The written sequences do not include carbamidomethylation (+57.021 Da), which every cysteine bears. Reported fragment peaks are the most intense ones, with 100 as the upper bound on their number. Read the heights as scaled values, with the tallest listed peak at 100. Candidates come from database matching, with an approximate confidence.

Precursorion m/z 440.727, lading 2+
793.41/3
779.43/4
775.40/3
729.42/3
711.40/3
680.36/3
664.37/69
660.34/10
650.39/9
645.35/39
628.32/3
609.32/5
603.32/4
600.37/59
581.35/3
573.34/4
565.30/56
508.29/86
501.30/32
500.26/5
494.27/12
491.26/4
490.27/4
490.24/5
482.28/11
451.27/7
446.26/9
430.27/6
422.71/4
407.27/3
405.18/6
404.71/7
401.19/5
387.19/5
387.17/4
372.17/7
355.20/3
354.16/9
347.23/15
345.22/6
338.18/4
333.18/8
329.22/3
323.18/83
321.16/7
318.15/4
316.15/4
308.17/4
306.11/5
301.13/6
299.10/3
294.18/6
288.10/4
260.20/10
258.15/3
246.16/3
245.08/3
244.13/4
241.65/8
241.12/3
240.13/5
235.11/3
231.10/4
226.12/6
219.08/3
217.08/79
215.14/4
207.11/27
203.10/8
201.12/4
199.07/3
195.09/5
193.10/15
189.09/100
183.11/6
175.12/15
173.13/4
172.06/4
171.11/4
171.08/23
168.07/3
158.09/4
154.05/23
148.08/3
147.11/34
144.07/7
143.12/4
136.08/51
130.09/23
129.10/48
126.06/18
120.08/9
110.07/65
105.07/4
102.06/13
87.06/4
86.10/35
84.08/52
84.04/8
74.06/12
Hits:
#1 SEVAM(+15.99)SIK (almost certain)
Modifications: oxidation on M5
Intensity explained: 48%
Cleavages seen: 7 of 7
Neutral mass: 879.439 Da
Identified fragments:
84.04 → imm. E-H2O
84.08 → imm. K-NH3
86.10 → imm. L/I
102.06 → imm. E
129.10 → y(1)-H2O
130.09 → y(1)-NH3
147.11 → y(1)
189.09 → a(2)
199.07 → b(2)-H2O
217.08 → b(2)
260.20 → y(2)
288.10 → int(AM(+15.99)S-H2O)
306.11 → int(AM(+15.99)S)
316.15 → b(3)
318.15 → int(VAM(+15.99))
329.22 → y(3)-H2O
347.23 → y(3)
387.19 → b(4)
405.18 → int(VAM(+15.99)S)
430.27 → y(4)-CH4SO
494.27 → y(4)
501.30 → y(5)-CH4SO
565.30 → y(5)
600.37 → y(6)-CH4SO
664.37 → y(6)
729.42 → y(7)-CH4SO
775.40 → y(7)-H2O
793.41 → y(7)

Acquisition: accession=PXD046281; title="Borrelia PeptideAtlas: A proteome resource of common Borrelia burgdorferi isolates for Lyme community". The biological source of the sample is Borreliella burgdorferi.